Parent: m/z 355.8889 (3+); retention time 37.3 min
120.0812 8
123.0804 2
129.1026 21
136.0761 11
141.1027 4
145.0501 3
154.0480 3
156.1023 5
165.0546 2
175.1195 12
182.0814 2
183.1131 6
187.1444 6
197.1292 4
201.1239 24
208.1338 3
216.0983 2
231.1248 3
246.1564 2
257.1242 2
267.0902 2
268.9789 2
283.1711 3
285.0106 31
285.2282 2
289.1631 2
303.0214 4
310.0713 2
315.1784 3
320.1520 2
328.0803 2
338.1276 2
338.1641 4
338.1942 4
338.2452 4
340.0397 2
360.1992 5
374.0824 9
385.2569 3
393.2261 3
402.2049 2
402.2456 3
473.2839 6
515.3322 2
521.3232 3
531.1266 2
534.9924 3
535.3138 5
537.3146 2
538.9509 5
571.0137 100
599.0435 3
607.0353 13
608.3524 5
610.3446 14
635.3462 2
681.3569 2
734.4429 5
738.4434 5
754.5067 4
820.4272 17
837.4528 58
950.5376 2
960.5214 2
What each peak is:
* 175.1195 = y1
* 289.1631 = y2
* 360.1992 = y3
* 473.2839 = y4
* 610.3446 = y5
* 738.4434 = y6
* 197.1292 = b2-H2O
* 187.1444 = a2
Best candidate: TLLKHIANR
Confidence in the match: 0.90
Competing matches: -
Mods: none
Theoretical neutral mass: 1064.6455 Da
Precursor error: -0.6 ppm
Share of listed intensity explained: 11%
Backbone bonds with an ion: 6 of 8
From protein: ATP-binding cassette sub-family F member 1 (ABCF1, Q8NE71)
Position in protein: 344-352
Organism: Homo sapiens
Precursor neutral mass: 1064.645 Da
Order not fixed by the main ion series: T1-L3

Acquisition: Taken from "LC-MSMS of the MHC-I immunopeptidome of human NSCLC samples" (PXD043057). Sample origin: Homo sapiens. The sample: material: lung tumor tissue; clinical group: non-small cell lung carcinoma; extract: MHC class I immunoprecipitation (W6/32), eluted peptides. The experiment did not involve protease digestion of the sample. Spectra were acquired on orbitrap.